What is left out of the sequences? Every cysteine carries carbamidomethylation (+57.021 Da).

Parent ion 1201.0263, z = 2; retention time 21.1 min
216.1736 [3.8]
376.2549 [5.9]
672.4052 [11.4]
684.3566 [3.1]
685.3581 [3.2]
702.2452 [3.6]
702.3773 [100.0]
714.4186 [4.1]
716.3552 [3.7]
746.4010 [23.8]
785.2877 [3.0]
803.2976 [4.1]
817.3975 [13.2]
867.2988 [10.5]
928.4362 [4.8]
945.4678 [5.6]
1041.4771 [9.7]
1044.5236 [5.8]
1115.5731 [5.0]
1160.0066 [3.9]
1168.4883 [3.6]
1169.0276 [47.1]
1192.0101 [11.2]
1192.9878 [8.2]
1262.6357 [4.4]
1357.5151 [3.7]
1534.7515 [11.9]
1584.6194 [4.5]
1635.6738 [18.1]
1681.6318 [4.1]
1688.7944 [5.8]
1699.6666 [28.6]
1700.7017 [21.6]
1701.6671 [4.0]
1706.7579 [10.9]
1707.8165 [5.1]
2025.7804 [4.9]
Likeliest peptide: GM[Oxidation]DSCKGDSGGAFAVQDPNDKTK (confidence 90%)
Modified residues: oxidation on M2
Formula: C96H153N29O39S2
Matched intensity: 74%
Bonds covered: 9 of 22
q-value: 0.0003
Neutral mass: 2400.038 Da
Order not fixed by the main ion series: G1-D3, S4-D8, S9-A12, P18-D20, K21-K23
Annotation:
- y6, 702.3773
- parent-CH4SO 2+, 1169.0276
- b17, 1699.6666
- b17-CH4SO, 1635.6738
- y7, 817.3975
- y15, 1534.7515
- parent-H2O 2+, 1192.0101
- b8, 867.2988
- y20 2+, 1041.4771
- y3, 376.2549
- y17-H2O, 1688.7944
- y9, 1044.5236
- y8, 945.4678
- y10, 1115.5731
- b20, 2025.7804
- y8-NH3, 928.4362
- b16, 1584.6194
- y11, 1262.6357
- b8-CH4SO, 803.2976
- b17-H2O, 1681.6318
- b14, 1357.5151
- y6-NH3, 685.3581
- y6-H2O, 684.3566

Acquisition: Species: Homo sapiens. Recorded for this sample: material: depleted plasma; treatment: adalimumab; clinical group: axial spondyloarthritis, non-responder. The proteins had been digested by trypsin. The peptides were measured on Q Exactive HF.